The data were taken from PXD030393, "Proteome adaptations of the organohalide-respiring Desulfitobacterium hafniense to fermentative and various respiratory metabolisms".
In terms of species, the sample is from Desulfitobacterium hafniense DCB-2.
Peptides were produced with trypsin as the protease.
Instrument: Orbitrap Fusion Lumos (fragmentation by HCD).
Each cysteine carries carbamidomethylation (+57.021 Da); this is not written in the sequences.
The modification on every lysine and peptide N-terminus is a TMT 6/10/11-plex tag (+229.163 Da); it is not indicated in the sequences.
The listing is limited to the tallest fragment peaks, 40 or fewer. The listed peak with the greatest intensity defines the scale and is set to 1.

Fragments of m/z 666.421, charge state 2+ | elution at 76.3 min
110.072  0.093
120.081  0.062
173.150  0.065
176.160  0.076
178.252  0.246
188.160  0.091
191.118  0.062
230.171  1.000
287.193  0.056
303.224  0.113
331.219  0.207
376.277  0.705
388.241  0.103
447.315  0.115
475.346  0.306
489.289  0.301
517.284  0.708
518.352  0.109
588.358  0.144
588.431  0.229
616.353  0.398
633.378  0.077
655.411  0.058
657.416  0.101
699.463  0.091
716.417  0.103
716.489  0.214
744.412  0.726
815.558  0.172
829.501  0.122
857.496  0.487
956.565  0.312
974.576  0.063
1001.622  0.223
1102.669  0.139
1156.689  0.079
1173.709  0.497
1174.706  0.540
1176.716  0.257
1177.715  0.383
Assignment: TGEVQLVK [99%]
Modified residues: only the fixed ones; Elemental formula: C54[13C]8H108N12[15N]2O17; Theoretical neutral mass: 1330.8226 Da; Explained intensity: 69%; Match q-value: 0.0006; Protein match: Proline--tRNA ligase (proS, B8FR28); Protein's organism: Desulfitobacterium hafniense; Residues whose order the peaks leave open: none
Peak identities:
mz,ion
230.171,cleaved tag
744.412,b5
517.284,b3
376.277,y1
857.496,b6
616.353,b4
956.565,b7
475.346,y2
489.289,a3
588.431,y3
1001.622,y7
716.489,y4
331.219,b1
815.558,y5
588.358,a4
829.501,a6
303.224,a1
716.417,a5
388.241,b2
657.416,prec-18^2
699.463,y4-17